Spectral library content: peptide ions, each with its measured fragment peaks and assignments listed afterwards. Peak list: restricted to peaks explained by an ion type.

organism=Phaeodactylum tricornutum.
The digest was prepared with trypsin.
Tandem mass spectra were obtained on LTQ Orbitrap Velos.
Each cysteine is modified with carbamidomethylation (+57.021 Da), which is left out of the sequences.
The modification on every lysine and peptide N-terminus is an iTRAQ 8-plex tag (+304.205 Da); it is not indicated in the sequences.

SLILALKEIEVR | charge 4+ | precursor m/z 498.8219
peak_mz: 157.133 i: 5.2 annotation: internal LA-28, peak_mz: 175.119 i: 7.1 annotation: y1, peak_mz: 185.128 i: 6.8 annotation: internal LA, peak_mz: 199.180 i: 4.5 annotation: internal LI-28, peak_mz: 227.176 i: 2.6 annotation: internal LI, peak_mz: 274.187 i: 19.6 annotation: y2
peak_mz: 392.241 i: 23.3 annotation: b1, peak_mz: 403.229 i: 11.8 annotation: y3, peak_mz: 477.328 i: 8.3 annotation: a2, peak_mz: 487.315 i: 15.1 annotation: b2-18, peak_mz: 505.325 i: 89.1 annotation: b2, peak_mz: 516.314 i: 15.9 annotation: y4
peak_mz: 539.330 i: 57.9 annotation: y6^2+, peak_mz: 562.346 i: 3.6 annotation: internal KE, peak_mz: 590.413 i: 6.3 annotation: a3, peak_mz: 595.872 i: 56.1 annotation: y7^2+, peak_mz: 618.409 i: 79.8 annotation: b3, peak_mz: 627.344 i: 2.7 annotation: y5-18
peak_mz: 631.390 i: 100.0 annotation: y8^2+, peak_mz: 645.356 i: 39.9 annotation: y5, peak_mz: 674.456 i: 2.9 annotation: b7^2+, peak_mz: 675.429 i: 3.0 annotation: internal LKE, peak_mz: 678.925 i: 2.9 annotation: y9-18^2+, peak_mz: 687.932 i: 92.4 annotation: y9^2+
peak_mz: 730.506 i: 2.5 annotation: internal LALK, peak_mz: 731.493 i: 18.4 annotation: b4, peak_mz: 744.475 i: 11.3 annotation: y10^2+, peak_mz: 746.466 i: 3.0 annotation: internal ALKE, peak_mz: 802.530 i: 20.0 annotation: b5
Reliability: high, 99%

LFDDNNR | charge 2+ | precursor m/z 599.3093
peak_mz: 112.087 i: 16.7 annotation: immonium R-17, peak_mz: 175.119 i: 100.0 annotation: y1, peak_mz: 272.136 i: 21.7 annotation: y2-17, peak_mz: 289.162 i: 18.1 annotation: y2, peak_mz: 386.177 i: 27.6 annotation: y3-17, peak_mz: 403.205 i: 90.3 annotation: y3
peak_mz: 418.294 i: 50.6 annotation: b1, peak_mz: 518.232 i: 69.4 annotation: y4, peak_mz: 633.256 i: 30.9 annotation: y5, peak_mz: 680.385 i: 9.6 annotation: b3, peak_mz: 780.326 i: 38.7 annotation: y6, peak_mz: 795.423 i: 9.4 annotation: b4
Reliability: high, 99%